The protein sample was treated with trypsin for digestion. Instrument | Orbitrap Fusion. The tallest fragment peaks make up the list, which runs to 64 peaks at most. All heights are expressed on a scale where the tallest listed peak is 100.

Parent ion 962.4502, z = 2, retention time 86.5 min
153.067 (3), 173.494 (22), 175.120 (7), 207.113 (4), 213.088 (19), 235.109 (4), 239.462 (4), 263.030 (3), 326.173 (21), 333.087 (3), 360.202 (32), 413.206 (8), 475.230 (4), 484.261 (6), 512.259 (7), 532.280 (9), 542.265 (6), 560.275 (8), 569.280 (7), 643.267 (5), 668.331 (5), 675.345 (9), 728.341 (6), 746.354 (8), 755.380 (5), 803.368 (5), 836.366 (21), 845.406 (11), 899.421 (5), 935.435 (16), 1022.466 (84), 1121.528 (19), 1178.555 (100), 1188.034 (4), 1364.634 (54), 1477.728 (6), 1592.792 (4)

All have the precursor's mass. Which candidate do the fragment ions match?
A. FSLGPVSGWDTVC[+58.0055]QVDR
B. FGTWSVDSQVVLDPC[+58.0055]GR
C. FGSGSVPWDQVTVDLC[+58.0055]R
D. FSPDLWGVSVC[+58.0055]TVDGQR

Choose D, FSPDLWGVSVC[+58.0055]TVDGQR.

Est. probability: 99%
Peak identities: y11 (1178.555), y9 (1022.466), y12 (1364.634), y3 (360.202), y7 (836.366), PDL internal (326.173), PD internal (213.088), y10 (1121.528), y8 (935.435), y15^2+ (845.406), y6 (675.345), a5 (532.280), b6 (746.354), SPDL internal (413.206), b5 (560.275), y1 (175.120), y13 (1477.728), b6-H2O (728.341), b5-H2O (542.265), b7 (803.368), a2 (207.113), b2 (235.109), y4 (475.230)